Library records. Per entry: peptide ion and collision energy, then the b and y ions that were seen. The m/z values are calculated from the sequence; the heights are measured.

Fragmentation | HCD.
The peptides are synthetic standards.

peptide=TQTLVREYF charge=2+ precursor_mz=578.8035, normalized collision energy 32
927.4935 : 9999 <y7>
230.1135 : 4399 <b2>
826.4457 : 2800 <y6>
713.3617 : 2600 <y5>
614.2933 : 1600 <y4>
166.0863 : 1300 <y1>
331.1612 : 800 <b3>
828.4574 : 600 <b7>
329.1496 : 300 <y2>
991.5208 : 300 <b8>
699.4148 : 200 <b6>
414.7323 : 100 <b7²⁺>
1055.5520 : 100 <y8>

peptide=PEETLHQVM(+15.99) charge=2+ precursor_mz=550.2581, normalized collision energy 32
418.2009 : 9999 <b7²⁺>
166.0532 : 8798 <y1>
227.1026 : 7797 <b2>
707.3359 : 4699 <b6>
530.2391 : 4199 <y4>
265.1216 : 3701 <y2>
873.4135 : 3701 <y7>
1002.4561 : 3401 <y8>
356.1452 : 3300 <b3>
835.3945 : 2700 <b7>
744.3709 : 1899 <y6>
457.1929 : 1800 <b4>
467.7351 : 1600 <b8²⁺>
570.2770 : 1400 <b5>
393.1802 : 1300 <y3>
934.4629 : 1300 <b8>
354.1716 : 1100 <b6²⁺>
643.3232 : 1100 <y5>

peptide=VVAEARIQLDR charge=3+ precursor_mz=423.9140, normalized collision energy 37
536.2989 : 9999 <y9²⁺>
175.1190 : 8900 <y1>
436.2591 : 7597 <y7²⁺>
585.8331 : 3100 <y10²⁺>
644.3726 : 2900 <y5>
531.2885 : 2199 <y4>
199.1441 : 1899 <b2>
500.7803 : 1200 <y8²⁺>
403.2299 : 1000 <y3>
290.1459 : 600 <y2>
400.7405 : 300 <y6²⁺>
626.3621 : 200 <b6>
800.4737 : 100 <y6>

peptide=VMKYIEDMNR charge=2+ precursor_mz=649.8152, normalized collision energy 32
940.4193 : 9999 <y7>
777.3560 : 6401 <y6>
534.7607 : 4099 <y8²⁺>
664.2719 : 3701 <y5>
1068.5143 : 3601 <y8>
420.2024 : 2400 <y3>
522.2745 : 1999 <b4>
600.2810 : 1200 <y9²⁺>
175.1190 : 700 <y1>
231.1162 : 700 <b2>
359.2112 : 500 <b3>
635.3585 : 300 <b5>
1199.5547 : 300 <y9>
289.1619 : 200 <y2>

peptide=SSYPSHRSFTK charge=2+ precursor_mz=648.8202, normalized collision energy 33
959.5057 : 9999 <y8>
480.2565 : 7402 <y8²⁺>
561.7881 : 2400 <y9²⁺>
862.4530 : 1999 <y7>
248.1605 : 900 <y2>
775.4210 : 800 <y6>
147.1128 : 700 <y1>
638.3621 : 700 <y5>
175.0713 : 600 <b2>
1122.5691 : 600 <y9>
605.3042 : 500 <y10²⁺>
1049.4799 : 500 <b9>
431.7301 : 300 <y7²⁺>
482.2609 : 300 <y4>
1150.5276 : 300 <b10>
388.2141 : 200 <y6²⁺>
525.2436 : 200 <b9²⁺>
575.7675 : 200 <b10²⁺>
815.3795 : 200 <b7>

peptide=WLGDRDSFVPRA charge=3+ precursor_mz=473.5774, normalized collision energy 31
560.2807 : 9999 <y10²⁺>
616.8228 : 8197 <y11²⁺>
474.2565 : 2700 <y8²⁺>
343.2088 : 1899 <y3>
442.2773 : 600 <y4>
531.7700 : 400 <y9²⁺>
589.3456 : 400 <y5>
300.1707 : 300 <b2>
676.3777 : 300 <y6>
587.2880 : 200 <b10²⁺>
791.4046 : 200 <y7>

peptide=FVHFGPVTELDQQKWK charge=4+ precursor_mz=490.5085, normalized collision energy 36
588.2929 : 9999 <b5>
832.4312 : 4499 <y6>
384.2030 : 4399 <b3>
147.1128 : 3899 <y1>
333.1921 : 2900 <y2>
945.5153 : 2900 <y7>
717.4042 : 2600 <y5>
416.7192 : 1999 <y6²⁺>
473.2613 : 1999 <y7²⁺>
343.1765 : 1800 <b6²⁺>
461.2871 : 1600 <y3>
784.4141 : 1400 <b7>
685.3456 : 700 <b6>
531.2714 : 600 <b4>
359.2057 : 500 <y5²⁺>
1074.5579 : 400 <y8>

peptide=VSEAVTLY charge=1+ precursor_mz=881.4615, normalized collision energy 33
387.1874 : 9999 <b4>
316.1503 : 2500 <b3>
187.1077 : 1600 <b2>
486.2558 : 1100 <b5>
295.1652 : 900 <y2>
587.3035 : 800 <b6>
182.0812 : 300 <y1>
700.3876 : 300 <b7>
396.2129 : 200 <y3>

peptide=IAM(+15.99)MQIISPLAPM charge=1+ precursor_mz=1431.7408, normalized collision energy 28
704.3470 : 9999 <b6>
591.2629 : 7597 <b5>
817.4310 : 3701 <b7>
904.4631 : 2400 <b8>
1185.6370 : 2300 <b11>
247.1111 : 1999 <y2>
528.2850 : 1600 <y5>
332.1638 : 1500 <b3>
1001.5158 : 1300 <b9>
615.3171 : 1200 <y6>
1114.5999 : 1100 <b10>
318.1482 : 700 <y3>
463.2043 : 600 <b4>
1247.6196 : 200 <y11>

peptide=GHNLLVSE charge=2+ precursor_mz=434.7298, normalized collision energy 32
235.0925 : 9999 <y2>
148.0604 : 8300 <y1>
422.2146 : 7402 <b4>
535.2987 : 5600 <b5>
309.1306 : 4799 <b3>
195.0876 : 2900 <b2>
634.3671 : 1500 <b6>

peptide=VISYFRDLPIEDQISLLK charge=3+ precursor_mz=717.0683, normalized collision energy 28
969.0226 : 9999 <y16²⁺>
213.1598 : 1444 <b2>
945.5251 : 1222 <y8>
994.5356 : 1111 <b8>
1025.5646 : 889 <y17²⁺>
578.3346 : 778 <y10²⁺>
816.4825 : 666 <y7>
925.5065 : 666 <y15²⁺>
1155.6620 : 666 <y10>
460.3130 : 555 <y4>
260.1969 : 333 <y2>
573.3970 : 333 <y5>
701.4556 : 333 <y6>
843.9749 : 333 <y14²⁺>
881.4516 : 333 <b7>
1058.6093 : 333 <y9>
147.1128 : 222 <y1>
300.1918 : 222 <b3>
546.2979 : 222 <b9²⁺>
1204.6725 : 222 <b10>
373.2809 : 111 <y3>
497.7715 : 111 <b8²⁺>

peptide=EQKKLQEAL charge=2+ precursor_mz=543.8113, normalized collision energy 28
478.2640 : 9999 <b8²⁺>
829.5142 : 9774 <y7>
203.1390 : 7333 <y2>
132.1019 : 6445 <y1>
701.4192 : 6000 <y6>
258.1085 : 5331 <b2>
479.2900 : 3554 <y8²⁺>
627.3824 : 3332 <b5>
755.4410 : 2666 <b6>
442.7455 : 2221 <b7²⁺>
332.1816 : 1777 <y3>
884.4836 : 1777 <b7>
955.5208 : 1777 <b8>
415.2607 : 1333 <y7²⁺>
514.2984 : 889 <b4>
573.3243 : 889 <y5>
378.2242 : 444 <b6²⁺>